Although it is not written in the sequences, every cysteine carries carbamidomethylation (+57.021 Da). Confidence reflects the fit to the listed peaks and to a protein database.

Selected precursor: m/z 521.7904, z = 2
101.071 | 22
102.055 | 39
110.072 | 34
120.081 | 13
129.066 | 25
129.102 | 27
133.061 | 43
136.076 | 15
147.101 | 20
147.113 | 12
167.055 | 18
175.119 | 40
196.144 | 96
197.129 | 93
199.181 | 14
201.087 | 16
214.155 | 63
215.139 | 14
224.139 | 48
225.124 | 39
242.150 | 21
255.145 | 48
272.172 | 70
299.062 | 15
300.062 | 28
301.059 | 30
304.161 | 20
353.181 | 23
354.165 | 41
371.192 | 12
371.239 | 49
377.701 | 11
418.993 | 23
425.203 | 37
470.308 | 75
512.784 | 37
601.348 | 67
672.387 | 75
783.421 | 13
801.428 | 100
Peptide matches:
* QLEAMVVPR, probability 99%
Precursor error: +2.1 ppm
Cleavages seen: 7 of 8
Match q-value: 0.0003
Protein match: Uncharacterized protein (CHLRE_04g217914v5, A0A2K3DTF4)
Position in protein: 1182-1190
Fragment assignments:
101.07: a1
102.06: imm. E
175.12: y1
197.13: internal VP
201.09: internal EA
214.16: a2
224.14: b2-H2O
225.12: b2-NH3
242.15: b2
255.15: y2-NH3
272.17: y2
353.18: b3-H2O
354.17: b3-NH3
371.19: b3
371.24: y3
425.20: b4-NH3
470.31: y4
512.78: precursor-H2O 2+
601.35: y5
672.39: y6
783.42: y7-H2O
801.43: y7

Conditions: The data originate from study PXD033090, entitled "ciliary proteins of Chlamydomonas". The sample was sourced from Chlamydomonas reinhardtii. The study asks how different transition zone proteins control the protein composition of cilia in Chlamydomonas reinhardtii. Cilia were isolated from wild type and three transition zone mutants (tctn1, cep290, nphp4) and profiled by label-free proteomics. The sample: strain: 21gr (CC-1690, mt+); genotype: wild type; material: cilia. The enzyme used for digestion was trypsin. How were the spectra acquired? On Q Exactive HF, using HCD.